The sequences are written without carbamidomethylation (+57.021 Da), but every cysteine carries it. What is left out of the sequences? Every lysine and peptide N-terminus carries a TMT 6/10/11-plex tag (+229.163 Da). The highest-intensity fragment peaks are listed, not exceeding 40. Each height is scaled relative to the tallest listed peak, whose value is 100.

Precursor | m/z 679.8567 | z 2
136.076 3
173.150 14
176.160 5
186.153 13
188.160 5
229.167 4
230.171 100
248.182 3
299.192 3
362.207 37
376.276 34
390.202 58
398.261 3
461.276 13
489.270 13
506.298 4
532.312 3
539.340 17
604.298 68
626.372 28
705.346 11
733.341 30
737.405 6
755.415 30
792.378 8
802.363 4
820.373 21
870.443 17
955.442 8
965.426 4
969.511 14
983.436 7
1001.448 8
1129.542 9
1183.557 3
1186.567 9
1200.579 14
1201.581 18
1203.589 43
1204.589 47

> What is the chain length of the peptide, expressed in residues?
Number of residues: 7.

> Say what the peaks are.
[(376.276, "y1 +K"), (539.340, "y2 +Y"), (626.372, "y3 +S"), (755.415, "y4 +E"), (870.443, "y5 +N[Deamidated]"), (969.511, "y6 +V"), (390.202, "b1 +C"), (489.270, "b2 +V"), (604.298, "b3 +N[Deamidated]"), (733.341, "b4 +E"), (820.373, "b5 +S"), (983.436, "b6 +Y"), (737.405, "y4-H2O"), (802.363, "b5-H2O"), (965.426, "b6-H2O"), (362.207, "a1"), (461.276, "a2"), (705.346, "a4"), (792.378, "a5"), (955.442, "a6"), (136.076, "Imm-Y"), (230.171, "cleaved tag")]

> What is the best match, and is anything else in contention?
CVN[Deamidated]ESYK - very high, 99%

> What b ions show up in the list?
b1, b2, b3, b4, b5 and b6.